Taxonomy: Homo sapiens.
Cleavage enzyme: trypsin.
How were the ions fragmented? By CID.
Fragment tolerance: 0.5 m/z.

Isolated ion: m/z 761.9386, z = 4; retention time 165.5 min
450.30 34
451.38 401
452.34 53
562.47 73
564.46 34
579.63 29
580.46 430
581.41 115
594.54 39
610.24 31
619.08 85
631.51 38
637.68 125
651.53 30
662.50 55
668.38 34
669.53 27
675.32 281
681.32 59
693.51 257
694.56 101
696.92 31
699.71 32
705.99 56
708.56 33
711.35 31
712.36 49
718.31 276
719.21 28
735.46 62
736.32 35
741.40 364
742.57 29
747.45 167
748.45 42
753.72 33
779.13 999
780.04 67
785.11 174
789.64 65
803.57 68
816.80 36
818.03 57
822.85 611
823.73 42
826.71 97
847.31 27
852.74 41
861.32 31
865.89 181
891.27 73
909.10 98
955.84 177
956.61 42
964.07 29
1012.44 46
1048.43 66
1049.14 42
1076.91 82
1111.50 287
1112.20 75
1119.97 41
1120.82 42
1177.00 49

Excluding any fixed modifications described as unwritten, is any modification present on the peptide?
Yes, modified as follows: a TMTpro tag on the N-terminus, a TMTpro tag on K2 and a TMTpro tag on K18.

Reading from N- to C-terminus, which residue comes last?
Lysine (K).

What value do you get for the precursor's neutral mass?
3043.725 Da. Working: subtract the proton mass 1.00728 from the m/z, then multiply by 4.

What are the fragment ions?
- y(1), 451.38
- y(2), 580.46
- y(3), 693.51
- b(5)(2+), 619.08
- b(9)(2+), 826.71
- b(11)(2+), 955.84
- b(13)(2+), 1076.91
- b(14)-H2O(2+) or b(14)-NH3(2+), 1111.50
- y(1) isotope, 452.34
- y(2) isotope, 581.41
- y(3) isotope, 694.56

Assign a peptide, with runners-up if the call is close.
[TMTpro]-EK[TMTpro]EQLSSLQEELESLLEK[TMTpro] (confidence 99%)

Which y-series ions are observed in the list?
y1, y2 and y3.